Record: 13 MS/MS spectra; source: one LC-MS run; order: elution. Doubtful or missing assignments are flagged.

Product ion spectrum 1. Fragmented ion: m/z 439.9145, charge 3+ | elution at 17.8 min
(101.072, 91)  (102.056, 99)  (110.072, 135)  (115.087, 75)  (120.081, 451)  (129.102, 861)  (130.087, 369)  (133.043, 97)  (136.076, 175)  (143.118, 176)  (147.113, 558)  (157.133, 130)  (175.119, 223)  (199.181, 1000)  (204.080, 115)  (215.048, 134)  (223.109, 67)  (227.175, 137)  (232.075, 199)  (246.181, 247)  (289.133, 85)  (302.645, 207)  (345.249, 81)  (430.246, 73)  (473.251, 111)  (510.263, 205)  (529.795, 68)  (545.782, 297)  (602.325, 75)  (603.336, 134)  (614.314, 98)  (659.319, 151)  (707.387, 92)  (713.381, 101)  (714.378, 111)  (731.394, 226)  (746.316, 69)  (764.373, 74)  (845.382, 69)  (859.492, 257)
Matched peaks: immonium Q at 101.072, immonium E at 102.056, y1-H2O at 129.102, y1-NH3 at 130.087, immonium C(cam) at 133.043, y1 at 147.113, a2 at 199.181, internal-AC(+57.02)-CO at 204.080, b2 at 227.175, internal-AC(+57.02) at 232.075, y2 at 246.181, internal-C(+57.02)K at 289.133, y3 at 345.249, y7++ at 430.246, internal-IAC(+57.02)K at 473.251, y8++ at 510.263, y9++ at 545.782, y10++ at 602.325, y5 at 603.336, y6-H2O at 713.381, y6-H2O M+1 at 714.378, y6 at 731.394, y7 at 859.492
Match: LIAC(+57.02)KQEEVVK as its M+1 isotope
Confidence in the match: almost certain
Chemical formula: C57H101N15O18S | Calculated monoisotopic mass: 1315.7170 Da | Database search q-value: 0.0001 | Species: Echinococcus multilocularis | Precursor neutral mass: 1316.722 Da (M+1 peak)

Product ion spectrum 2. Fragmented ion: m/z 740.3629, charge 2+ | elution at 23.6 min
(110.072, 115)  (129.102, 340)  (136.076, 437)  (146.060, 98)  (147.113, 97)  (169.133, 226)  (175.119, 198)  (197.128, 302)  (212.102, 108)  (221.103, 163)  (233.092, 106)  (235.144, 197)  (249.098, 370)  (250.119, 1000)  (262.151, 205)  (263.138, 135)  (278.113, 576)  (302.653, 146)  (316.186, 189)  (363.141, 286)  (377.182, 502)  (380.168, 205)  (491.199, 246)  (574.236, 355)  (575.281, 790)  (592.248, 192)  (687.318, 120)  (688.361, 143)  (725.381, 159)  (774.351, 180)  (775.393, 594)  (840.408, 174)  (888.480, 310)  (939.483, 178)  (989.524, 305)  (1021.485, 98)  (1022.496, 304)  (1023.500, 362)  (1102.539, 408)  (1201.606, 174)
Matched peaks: y1-H2O at 129.102, immonium Y at 136.076, y1 at 147.113, a2 at 250.119, b2 at 278.113, b3 at 377.182, y6 at 725.381, y7 at 840.408, y8 at 939.483, y9 at 1102.539, y10 at 1201.606
Match: NYVYVDSSEKFK as its M+1 isotope
Confidence in the match: almost certain
Chemical formula: C68H99N15O22 | Calculated monoisotopic mass: 1477.7089 Da | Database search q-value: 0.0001 | Species: Echinococcus multilocularis | Precursor neutral mass: 1478.711 Da (M+1 peak)

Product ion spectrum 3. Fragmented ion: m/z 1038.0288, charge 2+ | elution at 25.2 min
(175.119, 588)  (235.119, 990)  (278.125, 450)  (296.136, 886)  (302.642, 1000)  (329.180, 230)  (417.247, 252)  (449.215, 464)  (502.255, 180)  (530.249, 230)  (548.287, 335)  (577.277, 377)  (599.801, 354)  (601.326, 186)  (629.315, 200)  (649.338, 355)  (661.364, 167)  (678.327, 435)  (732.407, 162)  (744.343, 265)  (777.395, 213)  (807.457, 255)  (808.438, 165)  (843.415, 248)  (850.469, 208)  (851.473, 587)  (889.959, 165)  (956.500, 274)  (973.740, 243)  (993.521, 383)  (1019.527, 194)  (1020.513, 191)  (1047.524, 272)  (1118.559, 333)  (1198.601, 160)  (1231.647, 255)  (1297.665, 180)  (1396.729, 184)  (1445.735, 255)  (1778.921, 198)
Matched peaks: internal-HP at 235.119, b3-H2O at 278.125, b3 at 296.136, y3-NH3 at 329.180, y4 at 417.247, internal-PHVD at 449.215, a5 at 502.255, b5 at 530.249, internal-PHVDV at 548.287, y5 at 577.277, b12++ at 599.801, b6 at 629.315, b13++ at 649.338, internal-PHVDVI at 661.364, y6 at 678.327, b7 at 744.343, y7 at 777.395, b8 at 843.415, y17++ at 889.959, b9 at 956.500, y10 at 1047.524, y11 at 1118.559, b12 at 1198.601, y12 at 1231.647, b13 at 1297.665, b14 at 1396.729, y14 at 1445.735, y17 at 1778.921
Match: SAHPHVDVIAGNVVTC(+57.02)AQAK as its M+1 isotope
Confidence in the match: almost certain
Chemical formula: C88H144N28O28S | Calculated monoisotopic mass: 2073.0426 Da | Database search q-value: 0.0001 | Species: Echinococcus multilocularis | Precursor neutral mass: 2074.043 Da (M+1 peak)

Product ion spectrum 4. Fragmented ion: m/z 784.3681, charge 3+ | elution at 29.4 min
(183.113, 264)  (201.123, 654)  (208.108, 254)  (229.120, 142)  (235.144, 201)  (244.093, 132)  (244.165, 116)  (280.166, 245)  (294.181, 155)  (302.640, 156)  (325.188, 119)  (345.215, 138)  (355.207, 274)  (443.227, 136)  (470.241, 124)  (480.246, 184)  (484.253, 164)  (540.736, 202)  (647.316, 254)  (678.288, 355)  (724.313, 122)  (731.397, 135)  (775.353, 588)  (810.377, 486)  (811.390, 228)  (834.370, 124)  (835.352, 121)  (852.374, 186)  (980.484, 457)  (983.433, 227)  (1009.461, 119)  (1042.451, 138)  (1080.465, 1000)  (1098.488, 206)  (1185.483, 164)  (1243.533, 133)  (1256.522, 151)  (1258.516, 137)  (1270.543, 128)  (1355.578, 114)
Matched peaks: a2 at 201.123, b2 at 229.120, y3 at 355.207, y4 at 484.253, y5 at 647.316, y6 at 810.377, y8 at 980.484, b10-H2O at 1009.461
Match: EVSSLSHSAEQ(+0.98)DVGIYYEHAK as its M+1 isotope
Confidence in the match: about even
Other contenders: EVSSLSHSAEQDVGIYYEHAK as its M+2 isotope - about even
Species: Echinococcus multilocularis | Precursor neutral mass: 2350.082 Da (M+1 peak)

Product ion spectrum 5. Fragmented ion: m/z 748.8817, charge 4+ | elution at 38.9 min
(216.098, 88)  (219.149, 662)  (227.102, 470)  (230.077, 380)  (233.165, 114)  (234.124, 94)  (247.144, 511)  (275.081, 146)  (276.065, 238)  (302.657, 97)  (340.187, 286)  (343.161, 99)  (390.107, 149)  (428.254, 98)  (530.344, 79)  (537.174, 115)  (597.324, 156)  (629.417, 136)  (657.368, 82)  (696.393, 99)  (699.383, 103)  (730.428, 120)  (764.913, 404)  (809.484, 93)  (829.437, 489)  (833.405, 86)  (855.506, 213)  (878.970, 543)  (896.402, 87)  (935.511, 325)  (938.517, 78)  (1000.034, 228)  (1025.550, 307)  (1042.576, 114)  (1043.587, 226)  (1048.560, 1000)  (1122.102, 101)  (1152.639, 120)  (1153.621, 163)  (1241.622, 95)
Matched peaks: a2 at 219.149, internal-PE at 227.102, b2 at 247.144, internal-C(+57.02)N at 275.081, internal-DC(+57.02) at 276.065, internal-PEI at 340.187, internal-DC(+57.02)N at 390.107, y7++ at 428.254, y4 at 530.344, internal-DC(+57.02)NF at 537.174, y5 at 629.417, y18+++ at 699.383, y13++ at 764.913, y14++ at 829.437, y7 at 855.506, y15++ at 878.970, b7 at 896.402, y16++ at 935.511, y17++ at 1000.034, y18++ at 1048.560, y19++ at 1122.102, y10 at 1152.639
Match: VFIDC(+57.02)NFPEIVEGYRPAEPEVVQKR as its M+1 isotope
Confidence in the match: almost certain
Chemical formula: C135H207N35O40S | Calculated monoisotopic mass: 2990.4960 Da | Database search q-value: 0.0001 | Species: Echinococcus multilocularis | Precursor neutral mass: 2991.498 Da (M+1 peak)

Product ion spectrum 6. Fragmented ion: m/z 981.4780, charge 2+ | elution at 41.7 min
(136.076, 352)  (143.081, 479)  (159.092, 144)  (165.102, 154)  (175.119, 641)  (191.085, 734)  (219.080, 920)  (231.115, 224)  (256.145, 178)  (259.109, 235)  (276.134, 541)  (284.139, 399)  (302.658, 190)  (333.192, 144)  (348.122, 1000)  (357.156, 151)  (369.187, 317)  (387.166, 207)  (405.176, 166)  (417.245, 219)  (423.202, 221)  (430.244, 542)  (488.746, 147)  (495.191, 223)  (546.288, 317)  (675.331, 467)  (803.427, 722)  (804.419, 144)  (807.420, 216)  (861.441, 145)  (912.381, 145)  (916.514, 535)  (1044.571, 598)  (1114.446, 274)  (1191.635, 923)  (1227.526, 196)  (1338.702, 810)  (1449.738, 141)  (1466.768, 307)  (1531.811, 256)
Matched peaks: y1 at 175.119, a2 at 191.085, b2 at 219.080, internal-FQ at 276.134, b3 at 348.122, internal-EFQ-H2O at 387.166, internal-EFQ at 405.176, y3 at 417.245, internal-FQF at 423.202, b4 at 495.191, y4 at 546.288, y5 at 675.331, y6 at 803.427, y12++ at 807.420, y7 at 916.514, y8 at 1044.571, y9 at 1191.635, y10 at 1338.702, y11-NH3 at 1449.738, y11 at 1466.768
Match: SMEFQFFQIKEELER as its M+1 isotope
Confidence in the match: almost certain
Chemical formula: C89H133N21O27S | Calculated monoisotopic mass: 1959.9400 Da | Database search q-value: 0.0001 | Species: Echinococcus multilocularis | Precursor neutral mass: 1960.941 Da (M+1 peak)

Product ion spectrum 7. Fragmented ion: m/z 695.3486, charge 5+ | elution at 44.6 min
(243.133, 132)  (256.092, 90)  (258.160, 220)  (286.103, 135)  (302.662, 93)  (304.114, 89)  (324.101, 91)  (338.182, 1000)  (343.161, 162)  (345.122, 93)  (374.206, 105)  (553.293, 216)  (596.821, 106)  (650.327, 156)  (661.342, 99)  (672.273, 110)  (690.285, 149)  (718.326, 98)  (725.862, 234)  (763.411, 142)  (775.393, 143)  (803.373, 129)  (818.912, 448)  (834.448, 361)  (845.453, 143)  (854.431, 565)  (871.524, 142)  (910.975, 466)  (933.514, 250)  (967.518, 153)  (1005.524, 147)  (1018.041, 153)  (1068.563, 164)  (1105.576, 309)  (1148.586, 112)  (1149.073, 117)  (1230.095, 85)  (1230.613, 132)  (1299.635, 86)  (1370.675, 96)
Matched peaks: internal-EL at 243.133, b3-H2O at 286.103, b3 at 304.114, internal-YC(+57.02) at 324.101, y2 at 338.182, internal-PLY at 374.206, y9++ at 596.821, y10++ at 661.342, y11++ at 725.862, y12++ at 775.393, b8 at 803.373, y13++ at 818.912, y14++ at 854.431, y15++ at 910.975, y16++ at 967.518, y17++ at 1018.041, y18++ at 1068.563, y19++ at 1148.586
Match: SSELDSALPLYC(+57.02)TTILASVEEVRPHIHDYR as its M+1 isotope
Confidence in the match: almost certain
Chemical formula: C152H239N41O50S | Calculated monoisotopic mass: 3470.7140 Da | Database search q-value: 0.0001 | Species: Echinococcus multilocularis | Precursor neutral mass: 3471.707 Da (M+1 peak)

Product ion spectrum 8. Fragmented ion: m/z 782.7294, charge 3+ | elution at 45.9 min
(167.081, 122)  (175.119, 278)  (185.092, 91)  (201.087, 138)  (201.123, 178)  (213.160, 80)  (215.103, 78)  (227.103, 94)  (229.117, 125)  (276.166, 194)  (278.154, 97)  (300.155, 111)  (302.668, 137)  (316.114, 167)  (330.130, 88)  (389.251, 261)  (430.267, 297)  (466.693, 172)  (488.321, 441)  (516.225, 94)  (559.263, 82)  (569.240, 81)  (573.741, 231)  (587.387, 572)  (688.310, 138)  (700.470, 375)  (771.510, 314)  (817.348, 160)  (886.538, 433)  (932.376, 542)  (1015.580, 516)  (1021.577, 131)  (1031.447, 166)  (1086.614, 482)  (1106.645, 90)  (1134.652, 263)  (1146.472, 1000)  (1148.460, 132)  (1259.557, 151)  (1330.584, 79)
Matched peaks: y1 at 175.119, internal-AE at 201.087, internal-DI-CO at 201.123, internal-LV at 213.160, internal-DV at 215.103, internal-DI at 229.117, y2 at 276.166, internal-DIA at 300.155, internal-AED at 316.114, internal-DVD at 330.130, y3 at 389.251, b7++ at 466.693, y4 at 488.321, b8++ at 516.225, b4 at 559.263, b9++ at 573.741, y5 at 587.387, b5 at 688.310, y6 at 700.470, y7 at 771.510, b6 at 817.348, y8 at 886.538, b7 at 932.376, y9 at 1015.580, b8 at 1031.447, y10 at 1086.614, b9 at 1146.472, b10 at 1259.557, b11 at 1330.584
Match: IRC(+57.02)EEEDVDIAEDALVVLTR as its M+1 isotope
Confidence in the match: almost certain
Chemical formula: C98H165N27O37S | Calculated monoisotopic mass: 2344.1580 Da | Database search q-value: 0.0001 | Species: Echinococcus multilocularis | Precursor neutral mass: 2345.166 Da (M+1 peak)

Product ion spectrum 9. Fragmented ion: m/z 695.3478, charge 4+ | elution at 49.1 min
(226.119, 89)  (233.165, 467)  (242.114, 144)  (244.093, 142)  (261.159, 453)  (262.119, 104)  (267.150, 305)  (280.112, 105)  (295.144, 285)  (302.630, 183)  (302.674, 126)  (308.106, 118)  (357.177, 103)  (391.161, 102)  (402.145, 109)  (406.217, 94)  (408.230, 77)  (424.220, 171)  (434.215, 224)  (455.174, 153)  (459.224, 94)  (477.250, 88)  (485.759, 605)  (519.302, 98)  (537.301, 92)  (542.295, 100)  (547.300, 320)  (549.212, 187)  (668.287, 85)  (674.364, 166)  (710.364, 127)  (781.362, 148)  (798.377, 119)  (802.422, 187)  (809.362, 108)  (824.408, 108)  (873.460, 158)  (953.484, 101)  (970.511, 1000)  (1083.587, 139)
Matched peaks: internal-PAG at 226.119, a2 at 233.165, internal-SPG at 242.114, internal-NE at 244.093, b2 at 261.159, internal-FN at 262.119, internal-FF-CO at 267.150, internal-C(+57.02)F-CO at 280.112, internal-FF at 295.144, internal-C(+57.02)F at 308.106, internal-NEL at 357.177, internal-FNE at 391.161, internal-PGSC(+57.02) at 402.145, b3 at 408.230, y3 at 424.220, internal-PAGAH at 434.215, internal-C(+57.02)FF at 455.174, y9-NH3++ at 477.250, y9++ at 485.759, y4 at 537.301, y10++ at 542.295, internal-PAGAHI at 547.300, internal-PGSC(+57.02)F at 549.212, y5 at 674.364, b6-NH3 at 781.362, b6 at 798.377, y7 at 802.422, y8 at 873.460, y9-NH3 at 953.484, y9 at 970.511, y10 at 1083.587
Match: LFFFNELSPGSC(+57.02)FFLPAGAHIYNK as its M+2 isotope
Confidence in the match: highly likely
Chemical formula: C134H186N30O33S | Calculated monoisotopic mass: 2775.3519 Da | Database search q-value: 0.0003 | Species: Echinococcus multilocularis | Precursor neutral mass: 2777.362 Da (M+2 peak)

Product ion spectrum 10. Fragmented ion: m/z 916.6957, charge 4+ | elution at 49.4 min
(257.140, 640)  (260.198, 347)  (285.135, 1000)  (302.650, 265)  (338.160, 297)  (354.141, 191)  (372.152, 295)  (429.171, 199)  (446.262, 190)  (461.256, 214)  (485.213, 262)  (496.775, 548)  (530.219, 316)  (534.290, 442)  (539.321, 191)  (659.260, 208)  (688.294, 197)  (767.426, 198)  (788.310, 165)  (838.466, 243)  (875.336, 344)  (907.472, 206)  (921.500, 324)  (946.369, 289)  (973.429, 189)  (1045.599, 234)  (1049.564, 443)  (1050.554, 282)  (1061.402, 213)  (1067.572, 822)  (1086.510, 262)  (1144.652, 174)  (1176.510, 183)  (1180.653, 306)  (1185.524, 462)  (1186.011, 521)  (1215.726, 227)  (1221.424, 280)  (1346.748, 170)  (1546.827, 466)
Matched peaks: y3-H2O at 354.141, y3 at 372.152, y4 at 429.171, y5 at 530.219, b5 at 539.321, y6 at 659.260, b7 at 767.426, y7 at 788.310, b8 at 838.466, y8 at 875.336, b9-H2O at 921.500, y9 at 946.369, b11-H2O at 1049.564, b11-NH3 at 1050.554, y10 at 1061.402, b11 at 1067.572, y23-H2O++ at 1176.510, b12 at 1180.653, y23++ at 1185.524, y11 at 1221.424
Match: TPINLLDATAGLIGQTSGIVHNAALC(+57.02)DASEETGHTD as its M+1 isotope
Confidence in the match: more likely than not
Other contenders: TPINLLDATAGLIGQTSGIVHN(+0.98)AALC(+57.02)DASEETGHTD - less likely
Precursor neutral mass: 3662.754 Da (M+1 peak)

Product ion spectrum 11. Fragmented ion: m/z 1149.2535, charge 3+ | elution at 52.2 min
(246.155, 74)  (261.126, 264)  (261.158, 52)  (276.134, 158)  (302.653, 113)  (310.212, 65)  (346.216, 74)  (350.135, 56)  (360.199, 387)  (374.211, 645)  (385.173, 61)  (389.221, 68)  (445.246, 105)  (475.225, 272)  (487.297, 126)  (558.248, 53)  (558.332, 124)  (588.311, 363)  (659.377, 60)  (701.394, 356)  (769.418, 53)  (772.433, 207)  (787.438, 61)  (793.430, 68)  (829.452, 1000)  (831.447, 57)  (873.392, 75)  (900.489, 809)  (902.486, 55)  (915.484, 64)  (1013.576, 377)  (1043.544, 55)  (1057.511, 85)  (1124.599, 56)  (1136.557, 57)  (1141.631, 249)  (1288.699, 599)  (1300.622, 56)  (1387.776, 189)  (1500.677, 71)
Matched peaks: y2 at 246.155, b2 at 261.126, internal-FQ at 276.134, b3-CH4SO at 310.212, a3 at 346.216, y3 at 360.199, b3 at 374.211, internal-FQL at 389.221, y4 at 475.225, b4 at 487.297, b5 at 558.332, y5 at 588.311, b6 at 659.377, y6 at 701.394, b7-H2O at 769.418, y7 at 772.433, b7 at 787.438, y8 at 829.452, y9 at 900.489, y10 at 1013.576, b9 at 1043.544, y11-NH3 at 1124.599, y11 at 1141.631, y12 at 1288.699, y13 at 1387.776
Match: M(+15.99)LILATQQQEQEAGDGTNLVFQLAGALLDNAR as its M+1 isotope
Confidence in the match: highly likely
Chemical formula: C147H242N42O51S | Calculated monoisotopic mass: 3443.7355 Da | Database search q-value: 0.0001 | Species: Echinococcus multilocularis | Precursor neutral mass: 3444.739 Da (M+1 peak)

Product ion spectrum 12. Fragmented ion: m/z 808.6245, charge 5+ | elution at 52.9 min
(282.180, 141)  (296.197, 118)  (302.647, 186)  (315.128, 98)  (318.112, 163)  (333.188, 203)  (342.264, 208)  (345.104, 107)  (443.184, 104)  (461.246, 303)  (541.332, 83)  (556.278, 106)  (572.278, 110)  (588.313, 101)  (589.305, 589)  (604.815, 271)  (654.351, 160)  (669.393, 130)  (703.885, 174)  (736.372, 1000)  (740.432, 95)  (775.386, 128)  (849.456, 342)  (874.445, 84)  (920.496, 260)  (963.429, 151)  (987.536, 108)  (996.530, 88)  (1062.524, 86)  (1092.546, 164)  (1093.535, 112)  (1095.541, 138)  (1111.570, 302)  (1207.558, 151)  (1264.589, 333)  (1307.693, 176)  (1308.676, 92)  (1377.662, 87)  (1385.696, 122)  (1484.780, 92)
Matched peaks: internal-PVV at 296.197, internal-GEQ at 315.128, y3 at 333.188, internal-GDGD at 345.104, y4 at 461.246, b6 at 541.332, y5-NH3 at 572.278, y5 at 589.305, b7 at 669.393, y6 at 736.372, b8 at 740.432, y7 at 849.456, y8 at 920.496, y10 at 1092.546, b11 at 1111.570, y11 at 1207.558, y12 at 1264.589, b13 at 1307.693, y13 at 1377.662
Match: LVAGSIQAQQDPVVLSLLGAGEQLMAALGDGDALFQQASR as its M+1 isotope
Confidence in the match: highly likely
Chemical formula: C175H289N49O58S | Calculated monoisotopic mass: 4037.0892 Da | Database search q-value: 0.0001 | Species: Echinococcus multilocularis | Precursor neutral mass: 4038.086 Da (M+1 peak)

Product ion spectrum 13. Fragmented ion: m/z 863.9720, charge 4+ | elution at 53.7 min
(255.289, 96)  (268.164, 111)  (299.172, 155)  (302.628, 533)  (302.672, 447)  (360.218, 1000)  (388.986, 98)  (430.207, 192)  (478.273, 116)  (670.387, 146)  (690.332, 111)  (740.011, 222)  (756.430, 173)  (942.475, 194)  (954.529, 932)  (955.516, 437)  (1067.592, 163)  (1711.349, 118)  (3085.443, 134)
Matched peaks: b3 at 299.172, b4 at 430.207, y6 at 756.430, b8 at 942.475, y8 at 954.529, y9 at 1067.592
Match: AVQMLWVNLIMDTLASLALATELPTPELLER as its M+1 isotope
Confidence in the match: about even
Precursor neutral mass: 3451.859 Da (M+1 peak)

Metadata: Taxon: Echinococcus multilocularis. Experimental condition: material: metacestode vesicle tissue; method: nanoLC C18, Q Exactive, data-dependent label-free. Peptides were produced with trypsin as the protease. Fragmentation: HCD.